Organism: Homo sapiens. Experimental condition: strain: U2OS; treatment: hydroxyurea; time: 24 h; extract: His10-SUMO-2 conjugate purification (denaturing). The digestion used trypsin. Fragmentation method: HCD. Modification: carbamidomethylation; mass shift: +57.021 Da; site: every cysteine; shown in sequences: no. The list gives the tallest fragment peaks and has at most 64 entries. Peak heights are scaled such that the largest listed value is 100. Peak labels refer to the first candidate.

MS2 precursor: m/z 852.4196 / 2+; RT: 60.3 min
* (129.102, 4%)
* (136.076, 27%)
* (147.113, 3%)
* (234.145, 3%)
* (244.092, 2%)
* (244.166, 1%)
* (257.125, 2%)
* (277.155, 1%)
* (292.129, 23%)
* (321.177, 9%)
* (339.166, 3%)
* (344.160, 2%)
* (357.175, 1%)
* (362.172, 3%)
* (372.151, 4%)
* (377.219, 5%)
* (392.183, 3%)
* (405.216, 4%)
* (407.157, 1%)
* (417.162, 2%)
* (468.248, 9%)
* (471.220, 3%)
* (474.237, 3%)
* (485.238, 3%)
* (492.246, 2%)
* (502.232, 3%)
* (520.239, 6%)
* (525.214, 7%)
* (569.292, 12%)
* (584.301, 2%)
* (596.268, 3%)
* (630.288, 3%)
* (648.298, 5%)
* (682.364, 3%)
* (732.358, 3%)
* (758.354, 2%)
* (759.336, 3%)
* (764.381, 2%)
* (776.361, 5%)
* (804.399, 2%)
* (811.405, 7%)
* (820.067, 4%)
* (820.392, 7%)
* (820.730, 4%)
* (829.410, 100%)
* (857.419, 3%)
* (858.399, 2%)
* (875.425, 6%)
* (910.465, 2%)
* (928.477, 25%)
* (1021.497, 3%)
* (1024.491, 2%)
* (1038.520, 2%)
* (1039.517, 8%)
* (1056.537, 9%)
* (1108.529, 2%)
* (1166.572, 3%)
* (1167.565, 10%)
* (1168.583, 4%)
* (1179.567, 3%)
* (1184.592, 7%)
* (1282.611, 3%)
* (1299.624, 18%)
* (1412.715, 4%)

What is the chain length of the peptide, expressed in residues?
Number of residues: 15.

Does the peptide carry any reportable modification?
The answer is no.

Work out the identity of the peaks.
- 129.102: y1-H2O+
- 136.076: Y immonium
- 147.113: y1+
- 234.145: y2+
- 244.092: internal-DQ
- 257.125: internal-QQ
- 277.155: internal-YL
- 292.129: b3+
- 321.177: y3+
- 344.160: internal-PYT-H2O
- 357.175: internal-LDQ
- 362.172: internal-PYT
- 372.151: internal-DQQ
- 377.219: a4+
- 392.183: internal-YLD
- 405.216: b4+
- 468.248: y4+
- 471.220: internal-DQQV
- 485.238: internal-LDQQ
- 492.246: a5+
- 502.232: b5-H2O+
- 520.239: b5+
- 569.292: y5+
- 596.268: internal-PYTFS
- 630.288: b6-H2O+
- 648.298: b6+
- 732.358: y6+
- 758.354: b7-H2O+
- 759.336: b7-NH3+
- 776.361: b7+
- 811.405: y7-H2O+
- 829.410: y7+
- 857.419: b8-H2O+
- 858.399: b8-NH3+
- 875.425: b8+
- 910.465: y8-H2O+
- 928.477: y8+
- 1038.520: y9-H2O+
- 1039.517: y9-NH3+
- 1056.537: y9+
- 1166.572: y10-H2O+
- 1167.565: y10-NH3+
- 1184.592: y10+
- 1282.611: y11-NH3+
- 1299.624: y11+
- 1412.715: y12+

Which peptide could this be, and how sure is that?
AGYLDQQVPYTFSSK
Estimated confidence: 0.99

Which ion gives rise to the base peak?
Peak m/z 829.410 -> y7+: the last 7 residues (PYTFSSK), charge 1+.